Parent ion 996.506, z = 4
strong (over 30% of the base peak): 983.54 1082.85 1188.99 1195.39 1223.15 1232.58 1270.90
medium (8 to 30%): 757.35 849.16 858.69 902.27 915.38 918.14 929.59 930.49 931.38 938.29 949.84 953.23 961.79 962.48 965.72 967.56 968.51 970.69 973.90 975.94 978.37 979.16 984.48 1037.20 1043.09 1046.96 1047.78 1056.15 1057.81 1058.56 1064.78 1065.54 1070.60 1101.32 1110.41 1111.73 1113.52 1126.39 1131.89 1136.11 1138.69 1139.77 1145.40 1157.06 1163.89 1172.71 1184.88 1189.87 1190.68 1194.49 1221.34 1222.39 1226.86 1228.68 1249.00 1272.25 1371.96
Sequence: QVAGSMKLELAQYREVAAFAQFGSDLDQATQNLLNR
Chance of being right: 0.90
Modified residues: none
Molecular formula: C173H276N50O56S
Calculated mass: 3982.0007 Da
Share of listed intensity explained: 16%
Bond coverage: 5 of 35
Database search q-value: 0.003
Stretches of unproven order: Q1-A20, Q21-L26, D27-Q28, A29-T30, Q31-L34, N35-R36
Peak annotations: 1232.58 b34^3, 1082.85 b20^2, 929.59 y8, 1172.71 y10, 757.35 y6, 930.49 y8 M+1

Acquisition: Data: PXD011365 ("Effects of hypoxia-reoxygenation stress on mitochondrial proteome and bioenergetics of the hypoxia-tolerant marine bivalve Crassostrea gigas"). The specimen is from Magallana gigas. Sample conditions: material: gill mitochondria; extract: phosphoprotein-enriched mitochondrial proteins. Cleaved with trypsin. MS2 resolution: low (0.5 m/z tolerance).